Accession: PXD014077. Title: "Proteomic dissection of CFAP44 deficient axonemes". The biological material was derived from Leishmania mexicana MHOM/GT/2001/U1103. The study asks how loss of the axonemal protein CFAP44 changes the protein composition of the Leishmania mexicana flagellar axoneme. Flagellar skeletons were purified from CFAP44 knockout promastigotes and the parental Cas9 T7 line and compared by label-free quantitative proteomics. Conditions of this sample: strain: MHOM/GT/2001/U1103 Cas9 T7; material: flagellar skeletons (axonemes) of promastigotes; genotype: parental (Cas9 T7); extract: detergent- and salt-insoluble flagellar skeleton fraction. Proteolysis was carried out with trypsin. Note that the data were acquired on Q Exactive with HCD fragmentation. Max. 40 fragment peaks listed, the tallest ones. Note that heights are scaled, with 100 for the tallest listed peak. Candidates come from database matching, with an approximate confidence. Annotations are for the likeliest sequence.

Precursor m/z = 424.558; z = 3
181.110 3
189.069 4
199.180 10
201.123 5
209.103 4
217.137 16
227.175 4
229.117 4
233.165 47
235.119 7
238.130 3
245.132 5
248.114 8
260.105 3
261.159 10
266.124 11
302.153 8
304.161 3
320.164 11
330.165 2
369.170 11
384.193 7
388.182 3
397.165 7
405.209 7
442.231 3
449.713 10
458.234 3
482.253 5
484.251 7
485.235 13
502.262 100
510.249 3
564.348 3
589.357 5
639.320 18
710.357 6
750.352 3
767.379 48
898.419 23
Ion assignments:
y2: 304.16
y3: 405.21
y4: 502.26
y5: 639.32
y5(2+): 320.16
y6: 710.36
y7: 767.38
y7(2+): 384.19
y8: 898.42
y8(2+): 449.71
b2: 261.16
y3-NH3: 388.18
y4-H2O: 484.25
y4-NH3: 485.24
y7-NH3: 750.35
a2: 233.17
internal-AH-CO: 181.11
internal-MG: 189.07
internal-LL-CO: 199.18
internal-AH: 209.10
internal-LM-CO: 217.14
internal-LL: 227.18
internal-HP: 235.12
internal-LM: 245.13
internal-MGA: 260.11
internal-GAH: 266.12
internal-LMG: 302.15
internal-MGAH: 397.17
Peptide: FLLMGAHPTER - almost certain, 99%
PTMs: none | Theoretical neutral mass: 1270.6492 Da | Share of listed intensity explained: 88% | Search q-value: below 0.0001 | From protein: Eukaryotic translation initiation factor 5,putative (LMXM_33_0350, E9B4K3) | Protein's organism: Leishmania mexicana | Observed mass: 1270.652 Da